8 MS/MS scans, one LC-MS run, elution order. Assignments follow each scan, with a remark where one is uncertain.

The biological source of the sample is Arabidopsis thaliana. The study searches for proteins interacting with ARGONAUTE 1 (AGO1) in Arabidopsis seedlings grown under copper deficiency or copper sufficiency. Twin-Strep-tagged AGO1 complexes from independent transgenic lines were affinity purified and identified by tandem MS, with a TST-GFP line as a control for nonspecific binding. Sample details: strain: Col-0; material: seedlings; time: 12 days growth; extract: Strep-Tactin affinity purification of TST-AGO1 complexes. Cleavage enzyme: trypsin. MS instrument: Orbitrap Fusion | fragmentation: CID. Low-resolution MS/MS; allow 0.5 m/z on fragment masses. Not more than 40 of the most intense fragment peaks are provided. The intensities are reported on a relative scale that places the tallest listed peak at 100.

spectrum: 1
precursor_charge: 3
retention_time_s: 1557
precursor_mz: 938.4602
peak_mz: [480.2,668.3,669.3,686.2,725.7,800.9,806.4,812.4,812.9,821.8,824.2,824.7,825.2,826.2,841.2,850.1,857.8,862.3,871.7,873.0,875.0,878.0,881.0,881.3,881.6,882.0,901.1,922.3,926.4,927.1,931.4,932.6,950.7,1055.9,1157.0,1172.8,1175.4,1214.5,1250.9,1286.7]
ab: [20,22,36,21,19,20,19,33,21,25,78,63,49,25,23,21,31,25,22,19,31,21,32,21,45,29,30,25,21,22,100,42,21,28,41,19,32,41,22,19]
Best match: GGQASTTTHSASQPSKNLQPASAASSAGGR with an M+1 precursor
Probability correct: 50%
Other candidates: GGQASTTTHSASQPSKN(+0.98)LQPASAASSAGGR 10%
Neutral mass: 2812.359 Da (M+1 peak)
Fragment assignments (first sequence):
m/z 686.2: b8-H2O
m/z 841.2: b9
m/z 857.8: y27+++
m/z 931.4: y11
m/z 1172.8: y13
m/z 1214.5: b13
m/z 1286.7: y14

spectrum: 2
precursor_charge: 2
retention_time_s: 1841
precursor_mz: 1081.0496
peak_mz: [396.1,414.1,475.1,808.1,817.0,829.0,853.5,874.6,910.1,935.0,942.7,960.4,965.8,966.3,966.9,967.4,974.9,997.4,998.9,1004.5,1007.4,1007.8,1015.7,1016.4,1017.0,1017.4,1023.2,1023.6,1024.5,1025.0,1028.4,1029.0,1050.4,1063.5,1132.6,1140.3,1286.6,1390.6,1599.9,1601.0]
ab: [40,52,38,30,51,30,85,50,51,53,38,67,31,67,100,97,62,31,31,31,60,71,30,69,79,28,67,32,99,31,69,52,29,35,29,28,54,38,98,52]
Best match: IYHFPQNKEENQSRLEK with an M+1 precursor
Probability correct: 99%
Cleavages seen: 5 of 16 | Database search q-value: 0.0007 | Neutral mass: 2160.085 Da (M+1 peak)
Fragment assignments:
m/z 396.1: b3-H2O
m/z 414.1: b3
m/z 874.6: y7
m/z 942.7: y15++
m/z 1028.4: b8
m/z 1132.6: y9
m/z 1140.3: b9-NH3
m/z 1286.6: b10
m/z 1599.9: y13
m/z 1601.0: y13 13C

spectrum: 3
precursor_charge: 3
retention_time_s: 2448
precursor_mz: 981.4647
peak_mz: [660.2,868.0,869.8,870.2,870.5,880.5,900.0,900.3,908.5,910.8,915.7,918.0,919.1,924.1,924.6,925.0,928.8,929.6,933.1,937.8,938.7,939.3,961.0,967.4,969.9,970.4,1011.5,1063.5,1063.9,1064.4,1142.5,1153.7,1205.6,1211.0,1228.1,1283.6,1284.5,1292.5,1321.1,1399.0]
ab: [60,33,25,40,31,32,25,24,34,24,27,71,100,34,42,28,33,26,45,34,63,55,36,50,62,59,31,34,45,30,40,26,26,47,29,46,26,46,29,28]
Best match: unknown
Neutral mass: 2941.372 Da

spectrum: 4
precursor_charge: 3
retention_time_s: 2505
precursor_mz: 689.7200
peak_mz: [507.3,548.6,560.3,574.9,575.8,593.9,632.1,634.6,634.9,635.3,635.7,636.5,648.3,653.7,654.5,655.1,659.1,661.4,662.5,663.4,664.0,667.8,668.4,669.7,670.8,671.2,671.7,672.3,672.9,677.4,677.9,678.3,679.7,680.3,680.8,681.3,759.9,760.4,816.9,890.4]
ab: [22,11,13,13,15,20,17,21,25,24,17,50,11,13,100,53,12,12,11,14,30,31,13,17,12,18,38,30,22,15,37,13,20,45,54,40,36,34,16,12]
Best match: SSIFLHLPQESEVKAKPR with an M+1 precursor
Probability correct: 60%
Neutral mass: 2066.138 Da (M+1 peak)
Fragment assignments:
m/z 634.9: y11++
m/z 759.9: y13++
m/z 890.4: y15++

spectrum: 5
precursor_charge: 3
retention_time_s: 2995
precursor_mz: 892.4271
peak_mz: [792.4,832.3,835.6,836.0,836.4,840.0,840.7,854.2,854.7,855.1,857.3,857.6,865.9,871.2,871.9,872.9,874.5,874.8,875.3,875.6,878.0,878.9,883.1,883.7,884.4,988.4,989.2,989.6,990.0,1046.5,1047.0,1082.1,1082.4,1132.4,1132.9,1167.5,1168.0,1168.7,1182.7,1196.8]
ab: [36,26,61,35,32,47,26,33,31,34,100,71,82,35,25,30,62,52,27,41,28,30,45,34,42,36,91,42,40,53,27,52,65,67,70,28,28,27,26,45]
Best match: LGLGATADPN(+0.98)EPTQYDDVYTSYRK
Probability correct: 40%
Other candidates: LGLGATADPNEPTQ(+0.98)YDDVYTSYRK 25%; LGLGATADPNEPTQYDDVYTSYRK with an M+1 precursor 15%
Neutral mass: 2674.259 Da
Fragment assignments (first sequence):
m/z 883.1: y14++
m/z 989.2: y16++
m/z 1046.5: y17++
m/z 1082.4: y18++
m/z 1132.9: y19++
m/z 1168.0: y20++
m/z 1196.8: y21++

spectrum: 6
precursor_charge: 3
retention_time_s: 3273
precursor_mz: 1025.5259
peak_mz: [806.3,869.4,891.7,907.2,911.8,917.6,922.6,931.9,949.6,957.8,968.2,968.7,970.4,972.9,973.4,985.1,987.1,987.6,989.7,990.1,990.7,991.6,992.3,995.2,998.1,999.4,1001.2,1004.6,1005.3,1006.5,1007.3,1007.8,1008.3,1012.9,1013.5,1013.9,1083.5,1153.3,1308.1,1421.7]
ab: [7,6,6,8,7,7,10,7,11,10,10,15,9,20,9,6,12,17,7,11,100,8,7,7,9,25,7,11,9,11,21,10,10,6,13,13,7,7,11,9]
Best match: AC(+57.02)GAVIVNRPDELQESDIGTGAGLFEVKK with an M+1 precursor
Probability correct: 40%
Neutral mass: 3073.556 Da (M+1 peak)
Fragment assignments:
m/z 891.7: y8
m/z 1012.9: b19++
m/z 1308.1: y24++
m/z 1421.7: y14 or y27++

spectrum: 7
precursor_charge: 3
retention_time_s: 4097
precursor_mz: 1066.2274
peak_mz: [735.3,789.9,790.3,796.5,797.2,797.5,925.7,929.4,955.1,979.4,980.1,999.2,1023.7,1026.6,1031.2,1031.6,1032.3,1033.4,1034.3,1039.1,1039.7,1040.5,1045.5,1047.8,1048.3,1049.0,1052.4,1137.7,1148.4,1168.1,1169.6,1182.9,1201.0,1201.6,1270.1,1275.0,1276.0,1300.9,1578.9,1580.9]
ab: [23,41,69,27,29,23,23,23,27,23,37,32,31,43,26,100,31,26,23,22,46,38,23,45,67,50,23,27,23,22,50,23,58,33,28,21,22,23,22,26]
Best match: no peptide assigned
Neutral mass: 3195.660 Da

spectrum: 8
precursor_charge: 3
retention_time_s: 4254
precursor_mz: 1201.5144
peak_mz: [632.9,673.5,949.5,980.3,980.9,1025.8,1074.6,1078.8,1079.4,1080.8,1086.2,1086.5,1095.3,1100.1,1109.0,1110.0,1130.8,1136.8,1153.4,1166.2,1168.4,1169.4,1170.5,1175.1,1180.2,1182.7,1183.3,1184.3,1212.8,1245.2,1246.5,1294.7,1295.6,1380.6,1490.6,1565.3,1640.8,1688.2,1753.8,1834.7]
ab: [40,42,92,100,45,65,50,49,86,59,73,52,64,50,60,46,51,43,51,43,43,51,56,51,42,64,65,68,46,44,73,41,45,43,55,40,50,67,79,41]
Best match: SEEEVELFDQMDEEFDWTEEMTNHEQVPK with an M+2 precursor
Probability correct: 25%
Other candidates: EVSAEKESENAGAEESC(+57.02)YEEEDLFPMAMPLNP 20%
Neutral mass: 3601.521 Da (M+2 peak)
Fragment assignments (first sequence):
m/z 1086.2: y26+++
m/z 1130.8: b18++
m/z 1212.8: y10